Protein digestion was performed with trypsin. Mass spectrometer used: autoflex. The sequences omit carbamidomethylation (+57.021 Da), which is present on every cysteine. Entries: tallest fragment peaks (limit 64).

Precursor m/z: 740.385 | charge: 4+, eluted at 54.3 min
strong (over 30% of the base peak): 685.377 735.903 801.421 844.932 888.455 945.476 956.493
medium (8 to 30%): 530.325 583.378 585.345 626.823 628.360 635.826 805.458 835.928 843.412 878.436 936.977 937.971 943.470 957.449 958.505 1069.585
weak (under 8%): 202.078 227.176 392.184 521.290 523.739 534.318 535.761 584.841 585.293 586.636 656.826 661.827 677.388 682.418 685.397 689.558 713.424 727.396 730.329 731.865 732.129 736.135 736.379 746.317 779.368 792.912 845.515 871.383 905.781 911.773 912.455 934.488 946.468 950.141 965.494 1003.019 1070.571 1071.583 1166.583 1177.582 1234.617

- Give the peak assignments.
  682.418: y6
534.318: y10(2+)
584.841: y11(2+)
628.360: y12(2+)
685.377: y13(2+)
735.903: y14(2+)
801.421: y15(2+)
844.932: y16(2+)
888.455: y17(2+)
945.476: y18(2+)
227.176: b2
583.378: b5
956.493: b8
1069.585: b9
635.826: b11(2+)
727.396: y14-NH3(2+)
792.912: y15-NH3(2+)
835.928: y16-H2O(2+)
1166.583: b10-NH3
626.823: b11-H2O(2+)
843.412: b15-H2O(2+)
736.135: precursor-NH3(4+)
585.345: y11(2+)+i
736.379: precursor-NH3(4+)+i

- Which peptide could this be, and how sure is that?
  IIDKLEEDINSSMTNSTAASRPPVTLR
ID confidence: confident, 99%

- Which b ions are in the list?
  b2, b5, b8, b9 and b11.

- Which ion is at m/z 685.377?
  The annotation at m/z 685.377 is y13(2+), which stands for the last 13 residues (NSTAASRPPVTLR), charge 2+.

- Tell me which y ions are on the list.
  y6, y10, y11, y12, y13, y14, y15, y16, y17 and y18.

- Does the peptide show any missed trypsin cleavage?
  1 (after K4).